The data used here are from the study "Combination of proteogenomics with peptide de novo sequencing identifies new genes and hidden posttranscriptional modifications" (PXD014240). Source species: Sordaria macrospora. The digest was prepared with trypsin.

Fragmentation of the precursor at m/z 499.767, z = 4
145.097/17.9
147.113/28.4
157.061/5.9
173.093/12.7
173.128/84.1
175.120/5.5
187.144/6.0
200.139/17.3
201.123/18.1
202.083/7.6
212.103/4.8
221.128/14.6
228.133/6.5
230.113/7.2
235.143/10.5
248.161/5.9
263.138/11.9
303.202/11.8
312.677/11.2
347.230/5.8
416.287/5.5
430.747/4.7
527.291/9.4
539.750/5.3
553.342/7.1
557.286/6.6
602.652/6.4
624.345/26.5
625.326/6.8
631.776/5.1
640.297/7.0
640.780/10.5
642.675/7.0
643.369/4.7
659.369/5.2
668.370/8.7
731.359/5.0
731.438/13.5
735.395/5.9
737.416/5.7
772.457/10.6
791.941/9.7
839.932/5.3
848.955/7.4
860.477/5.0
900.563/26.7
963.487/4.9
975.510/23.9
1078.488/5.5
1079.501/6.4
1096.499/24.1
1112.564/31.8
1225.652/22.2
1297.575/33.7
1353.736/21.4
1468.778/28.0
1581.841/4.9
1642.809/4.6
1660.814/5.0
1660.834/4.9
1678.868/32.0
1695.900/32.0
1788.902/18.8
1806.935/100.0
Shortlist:
1) ATQNLDKLHDELRDVTK - 0.99
Modified residues: none; Formula: C84H142N26O30; Cleavages seen: 13 of 16
Peak assignments: 147.113 y1; 248.161 y2; 347.230 y3; 731.438 y6; 860.477 y7; 430.747 y7^2; 975.510 y8; 1112.564 y9; 1225.652 y10; 1353.736 y11; 1468.778 y12; 1581.841 y13; 1695.900 y14; 173.093 b2; 668.370 y11-H2O^2; 1678.868 y14-NH3; 839.932 y14-NH3^2; 1806.935 y15-NH3; 145.097 a2; 173.128 internal VT-CO; 200.139 internal NL-CO; 201.123 internal VT; 212.103 internal TQ-H2O; 228.133 internal NL; 230.113 internal TQ